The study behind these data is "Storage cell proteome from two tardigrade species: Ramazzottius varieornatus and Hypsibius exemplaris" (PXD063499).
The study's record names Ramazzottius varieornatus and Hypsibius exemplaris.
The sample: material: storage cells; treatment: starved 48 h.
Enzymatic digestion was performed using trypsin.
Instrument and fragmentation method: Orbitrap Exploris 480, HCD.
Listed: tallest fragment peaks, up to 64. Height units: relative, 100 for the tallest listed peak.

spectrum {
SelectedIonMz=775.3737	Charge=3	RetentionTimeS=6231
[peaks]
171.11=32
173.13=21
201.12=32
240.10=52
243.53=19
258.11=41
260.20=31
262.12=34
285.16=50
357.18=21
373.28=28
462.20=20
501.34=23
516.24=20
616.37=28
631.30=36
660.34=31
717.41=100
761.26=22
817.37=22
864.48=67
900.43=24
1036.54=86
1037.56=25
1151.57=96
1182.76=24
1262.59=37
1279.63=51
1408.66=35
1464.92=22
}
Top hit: GINFGAEQVEQDGDFTDQLIK (99%)
Modifications: none
Calculated monoisotopic mass: 2323.0968 Da
Share of listed intensity explained: 77%
Cleavages seen: 13 of 20
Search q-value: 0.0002
Species: Ramazzottius varieornatus
Measured neutral mass: 2323.099 Da
Residues whose order the peaks leave open: G1-I2, F4-Q8, G13-D14, I20-K21
Ions assigned: b2 (171.11), int. EQ-H2O (240.10), int. EQ (258.11), y2 (260.20), int. NF (262.12), b3 (285.16), int. EQV (357.18), y3 (373.28), y4 (501.34), y5 (616.37), y11-H2O^2 (631.30), y6 (717.41), b8 (817.37), y7 (864.48), y9 (1036.54), y10 (1151.57), y11-NH3 (1262.59), y11 (1279.63), y12 (1408.66)